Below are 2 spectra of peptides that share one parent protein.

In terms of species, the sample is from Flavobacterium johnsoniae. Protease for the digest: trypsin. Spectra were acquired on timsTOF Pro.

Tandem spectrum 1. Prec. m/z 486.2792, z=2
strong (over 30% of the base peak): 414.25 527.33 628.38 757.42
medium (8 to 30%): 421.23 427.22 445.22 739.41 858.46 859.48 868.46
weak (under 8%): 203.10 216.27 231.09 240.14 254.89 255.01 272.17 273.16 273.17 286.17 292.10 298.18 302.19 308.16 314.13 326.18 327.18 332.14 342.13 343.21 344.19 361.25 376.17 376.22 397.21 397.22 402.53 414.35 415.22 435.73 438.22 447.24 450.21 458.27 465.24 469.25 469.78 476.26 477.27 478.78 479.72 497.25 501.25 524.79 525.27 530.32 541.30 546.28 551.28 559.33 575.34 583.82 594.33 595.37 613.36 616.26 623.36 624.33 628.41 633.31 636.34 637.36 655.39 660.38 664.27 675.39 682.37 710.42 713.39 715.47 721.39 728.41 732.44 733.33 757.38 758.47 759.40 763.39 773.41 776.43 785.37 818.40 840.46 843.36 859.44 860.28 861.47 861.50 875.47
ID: LTETIAAPR (99%)
Assigned peaks:
y(2) +PR	272.17
y(3) +A	343.21
y(4) +A	414.25
y(5) +I	527.33
y(6) +T	628.38
y(7) +E	757.42
y(8) +T	858.46
b(3) +LTE	344.19
y(3)-NH3	326.18
y(4)-NH3	397.22
y(7)-H2O	739.41
y(8)-H2O	840.46
y(8)-NH3^2	421.23
b(4)-H2O	427.22
b(7)-H2O	682.37
precursor-H2O^2	477.27

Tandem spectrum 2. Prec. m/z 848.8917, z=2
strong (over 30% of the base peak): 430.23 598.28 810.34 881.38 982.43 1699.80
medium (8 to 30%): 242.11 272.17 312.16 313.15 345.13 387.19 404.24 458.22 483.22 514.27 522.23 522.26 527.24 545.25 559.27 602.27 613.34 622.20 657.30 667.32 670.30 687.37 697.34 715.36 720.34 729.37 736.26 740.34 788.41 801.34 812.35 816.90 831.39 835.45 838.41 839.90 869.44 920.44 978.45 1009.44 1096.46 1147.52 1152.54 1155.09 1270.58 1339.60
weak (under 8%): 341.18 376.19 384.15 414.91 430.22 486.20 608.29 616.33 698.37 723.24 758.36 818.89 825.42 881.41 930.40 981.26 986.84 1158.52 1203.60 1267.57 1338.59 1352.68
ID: VTGTADGITAC[Carbamidomethyl]QM[Oxidation]DIK (90%)
Assigned peaks:
y(4)	522.26
y(6) +C[Carbamidomethyl]Q	810.34
y(7) +A	881.38
y(8) +T	982.43
y(10) +GI	1152.54
y(11) +D	1267.57
y(12) +A	1338.59
y(13)^2 +T	720.34
b(5)	430.23
b(6) +D	545.25
b(7) +G	602.27
b(8) +I	715.36
y(14)-NH3^2	740.34
b(4)-H2O	341.18
b(6)-H2O	527.24
b(8)-H2O	697.34
b(10)-H2O	869.44
b(12)-NH3	1158.52
a(8)	687.37
precursor-CH4SO^2	816.90
precursor-H2O^2	839.90
internal DGIT	387.19

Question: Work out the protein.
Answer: Polyribonucleotide nucleotidyltransferase (pnp, A5FJZ1).

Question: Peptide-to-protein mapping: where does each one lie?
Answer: VTGTADGITACQMDIK (500-515), LTETIAAPR (542-550).

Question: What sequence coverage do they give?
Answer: 25 of 714 amino acid residues (4%).